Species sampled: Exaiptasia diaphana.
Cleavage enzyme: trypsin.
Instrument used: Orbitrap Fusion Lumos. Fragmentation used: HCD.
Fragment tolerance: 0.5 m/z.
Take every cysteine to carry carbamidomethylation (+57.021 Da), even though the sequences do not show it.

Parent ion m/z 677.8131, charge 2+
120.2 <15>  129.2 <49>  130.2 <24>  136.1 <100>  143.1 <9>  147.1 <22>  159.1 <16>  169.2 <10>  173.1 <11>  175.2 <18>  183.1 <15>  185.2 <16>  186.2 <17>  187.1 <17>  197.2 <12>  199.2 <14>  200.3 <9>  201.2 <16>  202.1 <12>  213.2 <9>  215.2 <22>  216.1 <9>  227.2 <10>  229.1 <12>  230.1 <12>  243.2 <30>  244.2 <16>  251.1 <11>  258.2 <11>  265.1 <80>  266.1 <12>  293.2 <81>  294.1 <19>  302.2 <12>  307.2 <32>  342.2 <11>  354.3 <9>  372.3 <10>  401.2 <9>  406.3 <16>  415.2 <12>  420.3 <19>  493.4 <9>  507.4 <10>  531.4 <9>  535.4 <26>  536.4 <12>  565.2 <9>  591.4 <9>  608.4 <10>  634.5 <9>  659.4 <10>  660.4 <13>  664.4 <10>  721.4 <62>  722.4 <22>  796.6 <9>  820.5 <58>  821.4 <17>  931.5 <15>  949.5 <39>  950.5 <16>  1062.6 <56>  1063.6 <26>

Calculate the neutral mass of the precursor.
M = (m/z − 1.00728) × 2 = 1353.612 Da.

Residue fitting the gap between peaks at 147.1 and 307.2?
The spacing comes out at 160.1. That corresponds to cysteine (C) with carbamidomethylation, residue mass 160.0.

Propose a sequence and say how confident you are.
YELEVGEDLCK
Confidence: 0.99

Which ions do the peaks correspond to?
293.2	b2
265.1	a2
721.4	y6
820.5	y7
1062.6	y9
129.2	y1-H2O
949.5	y8
307.2	y2
535.4	y4 or b4
1063.6	y9 M+1
722.4	y6 M+1
147.1	y1
420.3	y3
821.4	y7 M+1
406.3	b3
950.5	y8 M+1
931.5	y8-H2O
507.4	a4
664.4	y5
634.5	b5

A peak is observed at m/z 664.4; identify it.
The ion y5 accounts for m/z 664.4: the last 5 residues (EDLCK), charge 1+.